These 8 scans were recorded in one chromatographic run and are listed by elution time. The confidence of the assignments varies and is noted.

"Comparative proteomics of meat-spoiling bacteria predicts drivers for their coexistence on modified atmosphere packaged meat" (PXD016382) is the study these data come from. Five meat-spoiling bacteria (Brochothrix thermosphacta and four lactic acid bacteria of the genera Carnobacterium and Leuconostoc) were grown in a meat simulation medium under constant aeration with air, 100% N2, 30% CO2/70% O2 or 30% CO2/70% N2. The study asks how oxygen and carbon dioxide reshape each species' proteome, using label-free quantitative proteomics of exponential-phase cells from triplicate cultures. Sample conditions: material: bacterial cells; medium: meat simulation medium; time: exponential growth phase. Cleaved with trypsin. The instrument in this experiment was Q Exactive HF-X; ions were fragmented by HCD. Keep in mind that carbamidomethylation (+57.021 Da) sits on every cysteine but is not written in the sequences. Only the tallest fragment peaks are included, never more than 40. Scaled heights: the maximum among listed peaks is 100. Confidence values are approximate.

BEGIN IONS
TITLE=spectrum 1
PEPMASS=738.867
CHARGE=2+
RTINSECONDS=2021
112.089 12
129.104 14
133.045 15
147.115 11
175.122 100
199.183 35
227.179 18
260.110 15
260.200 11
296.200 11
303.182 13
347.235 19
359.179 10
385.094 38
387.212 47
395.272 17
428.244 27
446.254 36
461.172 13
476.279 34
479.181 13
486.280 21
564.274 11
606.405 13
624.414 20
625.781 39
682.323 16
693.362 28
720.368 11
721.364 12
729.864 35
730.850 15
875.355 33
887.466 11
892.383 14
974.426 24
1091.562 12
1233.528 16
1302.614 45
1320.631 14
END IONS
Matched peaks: y1 at 175.122 | y3 at 446.254 | y8 at 892.383 | y11 2+ at 625.781 | y12 2+ at 682.323 | b2 at 227.179 | b3 at 387.212 | b4 at 486.280 | b12 at 1302.614 | y3-H2O at 428.244 | y8-NH3 at 875.355 | y9-NH3 at 974.426 | y11-NH3 at 1233.528 | a2 at 199.183 | precursor-H2O 2+ at 729.864 | internal CV at 260.110 | internal CVV at 359.179 | immonium R-NH3 at 112.089 | immonium C(cam) at 133.045
Match: IICVVGCGGDRDR, firm, 99%
Explained intensity: 62%

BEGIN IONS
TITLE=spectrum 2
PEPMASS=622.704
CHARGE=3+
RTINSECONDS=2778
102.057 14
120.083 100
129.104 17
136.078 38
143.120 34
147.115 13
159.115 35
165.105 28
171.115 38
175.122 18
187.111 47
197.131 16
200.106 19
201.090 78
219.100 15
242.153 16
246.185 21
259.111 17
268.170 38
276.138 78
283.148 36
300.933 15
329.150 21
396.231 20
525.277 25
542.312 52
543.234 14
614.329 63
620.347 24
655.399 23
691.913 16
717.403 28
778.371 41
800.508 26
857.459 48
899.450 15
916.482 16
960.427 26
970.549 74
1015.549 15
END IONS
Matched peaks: y1 at 147.115 | y2 at 246.185 | y14 2+ at 691.913 | b2 at 171.115 | b3 at 242.153 | y1-H2O at 129.104 | a2 at 143.120 | immonium E at 102.057
Match: VAAELAAAAAVQPIKTDVK, good, 90%
Explained intensity: 13%
Probable second peptide in the scan: FQLSDIPAAQR, 2+, precursor 623.34. Ions: y1 at 175.122 | b2 at 276.138 | y5 at 542.312 | y6 at 655.399 | y8 at 857.459 | y9 at 970.549

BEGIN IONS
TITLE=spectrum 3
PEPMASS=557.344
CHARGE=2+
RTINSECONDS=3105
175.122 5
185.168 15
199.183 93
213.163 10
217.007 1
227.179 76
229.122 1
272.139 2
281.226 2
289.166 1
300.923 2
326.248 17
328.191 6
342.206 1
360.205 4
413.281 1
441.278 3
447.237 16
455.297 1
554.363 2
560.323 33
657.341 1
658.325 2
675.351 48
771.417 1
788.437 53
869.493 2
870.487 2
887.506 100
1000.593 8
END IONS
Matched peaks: y1 at 175.122 | y2 at 289.166 | y3 at 360.205 | y4 at 447.237 | y5 at 560.323 | y6 at 675.351 | y7 at 788.437 | y8 at 887.506 | y9 at 1000.593 | b2 at 227.179 | b3 at 326.248 | b5 at 554.363 | y2-NH3 at 272.139 | y6-H2O at 657.341 | y6-NH3 at 658.325 | y7-NH3 at 771.417 | y8-H2O at 869.493 | y8-NH3 at 870.487 | a2 at 199.183 | internal IV-CO at 185.168 | internal IV at 213.163 | internal LD at 229.122 | internal VLD at 328.191 | internal LDL at 342.206 | internal IVLD at 441.278
Match: IIVLDLSANR, firm, 99%
Explained intensity: 98%

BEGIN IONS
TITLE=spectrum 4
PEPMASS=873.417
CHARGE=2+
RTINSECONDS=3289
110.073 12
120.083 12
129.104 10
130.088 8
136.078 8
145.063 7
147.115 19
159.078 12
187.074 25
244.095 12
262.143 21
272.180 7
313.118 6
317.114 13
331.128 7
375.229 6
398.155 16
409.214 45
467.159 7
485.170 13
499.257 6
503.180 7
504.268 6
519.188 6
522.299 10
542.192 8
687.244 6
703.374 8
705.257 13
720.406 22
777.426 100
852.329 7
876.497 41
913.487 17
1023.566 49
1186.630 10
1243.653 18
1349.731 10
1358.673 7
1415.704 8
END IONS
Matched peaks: y1 at 147.115 | y2 at 262.143 | y3 at 409.214 | y4 at 522.299 | y6 at 720.406 | y7 at 777.426 | y8 at 876.497 | y9 at 1023.566 | y10 at 1186.630 | y11 at 1243.653 | y12 at 1358.673 | y13 at 1415.704 | b2 at 187.074 | b3 at 244.095 | b4 at 331.128 | b6 at 503.180 | y1-H2O at 129.104 | y1-NH3 at 130.088 | y6-NH3 at 703.374 | b4-H2O at 313.118 | b6-H2O at 485.170 | b7-H2O at 542.192 | b8-H2O at 705.257 | b9-H2O at 852.329 | a2 at 159.078 | internal GS at 145.063 | internal GSGD at 317.114 | immonium F at 120.083 | immonium Y at 136.078
Match: GEGSGDGYFVGPTIFDK, firm, 99%
Explained intensity: 84%

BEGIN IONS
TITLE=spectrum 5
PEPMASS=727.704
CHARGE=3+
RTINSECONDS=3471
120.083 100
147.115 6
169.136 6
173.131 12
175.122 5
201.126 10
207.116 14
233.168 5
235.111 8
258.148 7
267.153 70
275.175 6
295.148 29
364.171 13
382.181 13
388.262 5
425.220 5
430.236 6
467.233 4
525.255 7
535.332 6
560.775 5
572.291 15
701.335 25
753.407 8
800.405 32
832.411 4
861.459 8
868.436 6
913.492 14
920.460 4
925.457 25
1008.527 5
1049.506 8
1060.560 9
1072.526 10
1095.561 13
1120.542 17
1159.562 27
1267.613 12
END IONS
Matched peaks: nothing assigned
Match: none found

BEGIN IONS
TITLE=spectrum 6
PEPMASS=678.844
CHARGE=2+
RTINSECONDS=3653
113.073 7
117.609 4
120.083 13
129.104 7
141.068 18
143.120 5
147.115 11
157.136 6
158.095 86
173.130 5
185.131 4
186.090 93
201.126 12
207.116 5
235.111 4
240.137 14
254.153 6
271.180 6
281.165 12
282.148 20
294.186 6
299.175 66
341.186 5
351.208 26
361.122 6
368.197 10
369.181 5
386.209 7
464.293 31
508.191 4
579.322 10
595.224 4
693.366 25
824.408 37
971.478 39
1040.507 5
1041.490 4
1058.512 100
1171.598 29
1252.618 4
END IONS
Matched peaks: y1 at 147.115 | y2 at 294.186 | y3 at 351.208 | y4 at 464.293 | y5 at 579.322 | y6 at 693.366 | y7 at 824.408 | y8 at 971.478 | y9 at 1058.512 | y10 at 1171.598 | b2 at 186.090 | b3 at 299.175 | b4 at 386.209 | y1-H2O at 129.104 | y9-H2O at 1040.507 | y9-NH3 at 1041.490 | b3-H2O at 281.165 | b3-NH3 at 282.148 | b4-H2O at 368.197 | b4-NH3 at 369.181 | a2 at 158.095 | a3 at 271.180 | internal AL-CO at 157.136 | internal LS-CO at 173.130 | internal AL at 185.131 | internal LS at 201.126 | internal SF-CO at 207.116 | internal SF at 235.111 | internal MND at 361.122 | internal FMND at 508.191 | immonium F at 120.083
Match: NALSFMNDLGFK, firm, 99%
Explained intensity: 91%

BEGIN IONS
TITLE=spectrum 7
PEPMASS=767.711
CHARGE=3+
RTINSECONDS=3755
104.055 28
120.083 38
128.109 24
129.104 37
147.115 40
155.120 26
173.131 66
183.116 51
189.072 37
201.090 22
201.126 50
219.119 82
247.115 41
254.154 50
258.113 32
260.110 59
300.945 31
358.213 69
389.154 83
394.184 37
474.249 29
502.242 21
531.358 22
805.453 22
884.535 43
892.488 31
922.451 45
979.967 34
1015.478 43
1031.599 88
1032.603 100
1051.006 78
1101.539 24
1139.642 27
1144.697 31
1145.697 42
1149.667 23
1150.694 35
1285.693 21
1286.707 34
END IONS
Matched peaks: nothing assigned
Match: unassigned

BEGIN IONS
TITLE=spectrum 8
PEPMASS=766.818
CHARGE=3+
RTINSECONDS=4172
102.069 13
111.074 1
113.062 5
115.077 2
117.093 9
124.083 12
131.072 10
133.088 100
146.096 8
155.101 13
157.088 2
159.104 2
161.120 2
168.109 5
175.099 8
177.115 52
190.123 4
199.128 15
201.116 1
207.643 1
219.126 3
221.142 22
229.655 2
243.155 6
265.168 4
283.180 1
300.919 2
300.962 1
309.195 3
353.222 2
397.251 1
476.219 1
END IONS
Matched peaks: nothing assigned
Match: no confident match